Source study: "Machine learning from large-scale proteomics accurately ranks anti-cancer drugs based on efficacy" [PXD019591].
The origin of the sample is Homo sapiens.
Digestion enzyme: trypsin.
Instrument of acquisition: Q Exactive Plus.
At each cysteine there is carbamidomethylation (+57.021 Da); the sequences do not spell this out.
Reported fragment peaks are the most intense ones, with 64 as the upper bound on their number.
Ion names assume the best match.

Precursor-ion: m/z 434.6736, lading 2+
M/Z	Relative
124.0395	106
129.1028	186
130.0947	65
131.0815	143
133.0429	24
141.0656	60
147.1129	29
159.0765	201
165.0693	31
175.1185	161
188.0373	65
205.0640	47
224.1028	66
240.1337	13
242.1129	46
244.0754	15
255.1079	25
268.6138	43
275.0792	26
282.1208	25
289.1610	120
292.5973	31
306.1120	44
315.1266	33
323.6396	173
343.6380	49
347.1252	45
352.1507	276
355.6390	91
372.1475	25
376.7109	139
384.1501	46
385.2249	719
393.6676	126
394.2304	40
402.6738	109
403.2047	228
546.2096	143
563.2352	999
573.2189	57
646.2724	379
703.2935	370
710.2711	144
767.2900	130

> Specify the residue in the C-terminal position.
Arginine, i.e. R.

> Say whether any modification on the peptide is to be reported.
Yes, it is modified: oxidation on M3.

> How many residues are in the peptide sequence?
7 amino acid residues.

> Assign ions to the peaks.
131.0815: a2, 133.0429: immonium C(cam), 141.0656: b2-H2O, 159.0765: b2, 175.1185: y1, 205.0640: internal GM[Oxidation], 242.1129: b3-CH4SO, 275.0792: internal CN, 282.1208: y4++, 289.1610: y2, 306.1120: b3, 323.6396: y5-CH4SO++, 347.1252: y5-NH3++, 352.1507: y6-CH4SO++, 355.6390: y5++, 384.1501: y6++, 402.6738: precursor-CH4SO++, 403.2047: y3, 546.2096: y4-NH3, 563.2352: y4, 646.2724: y5-CH4SO, 703.2935: y6-CH4SO, 710.2711: y5, 767.2900: y6

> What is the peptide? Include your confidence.
TGM[Oxidation]CNNR
Match confidence: very high